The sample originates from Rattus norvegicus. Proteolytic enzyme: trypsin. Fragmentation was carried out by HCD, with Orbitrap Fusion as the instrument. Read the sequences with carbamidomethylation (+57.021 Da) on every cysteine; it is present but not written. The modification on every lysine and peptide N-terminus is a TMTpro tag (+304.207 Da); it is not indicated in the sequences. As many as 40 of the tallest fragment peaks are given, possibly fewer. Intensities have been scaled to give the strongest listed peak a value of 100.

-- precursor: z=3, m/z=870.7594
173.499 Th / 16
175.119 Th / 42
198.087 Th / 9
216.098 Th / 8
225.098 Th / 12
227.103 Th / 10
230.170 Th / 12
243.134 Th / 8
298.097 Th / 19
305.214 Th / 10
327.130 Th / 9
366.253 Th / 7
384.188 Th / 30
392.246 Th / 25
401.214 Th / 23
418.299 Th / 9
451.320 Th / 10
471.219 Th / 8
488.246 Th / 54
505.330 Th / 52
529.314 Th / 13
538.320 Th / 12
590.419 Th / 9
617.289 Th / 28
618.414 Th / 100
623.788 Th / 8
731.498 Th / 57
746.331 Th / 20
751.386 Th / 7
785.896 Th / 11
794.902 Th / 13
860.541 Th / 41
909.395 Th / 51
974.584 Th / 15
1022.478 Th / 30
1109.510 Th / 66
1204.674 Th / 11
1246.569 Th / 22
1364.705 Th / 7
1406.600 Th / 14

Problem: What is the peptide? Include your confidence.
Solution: SLLLENTECHSIYEESPER 99%

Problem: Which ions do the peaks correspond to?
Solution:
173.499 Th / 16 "n/a"
175.119 Th / 42 "y1"
198.087 Th / 9 "internal NT-H2O"
216.098 Th / 8 "internal NT"
225.098 Th / 12 "internal HS"
227.103 Th / 10 "internal PE"
230.170 Th / 12 "n/a"
243.134 Th / 8 "internal LE"
298.097 Th / 19 "internal CH"
305.214 Th / 10 "whole tag"
327.130 Th / 9 "n/a"
366.253 Th / 7 "n/a"
384.188 Th / 30 "y3-NH3"
392.246 Th / 25 "b1"
401.214 Th / 23 "y3"
418.299 Th / 9 "n/a"
451.320 Th / 10 "n/a"
471.219 Th / 8 "y4-NH3"
488.246 Th / 54 "y4"
505.330 Th / 52 "b2"
529.314 Th / 13 "n/a"
538.320 Th / 12 "n/a"
590.419 Th / 9 "a3"
617.289 Th / 28 "y5"
618.414 Th / 100 "b3"
623.788 Th / 8 "y10²⁺"
731.498 Th / 57 "b4"
746.331 Th / 20 "y6"
751.386 Th / 7 "b10²⁺"
785.896 Th / 11 "b11-H2O²⁺"
794.902 Th / 13 "b11²⁺"
860.541 Th / 41 "b5"
909.395 Th / 51 "y7"
974.584 Th / 15 "b6"
1022.478 Th / 30 "y8"
1109.510 Th / 66 "y9"
1204.674 Th / 11 "b8"
1246.569 Th / 22 "y10"
1364.705 Th / 7 "b9"
1406.600 Th / 14 "y11"

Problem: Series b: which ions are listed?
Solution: b1, b2, b3, b4, b5, b6, b8, b9, b10 and b11.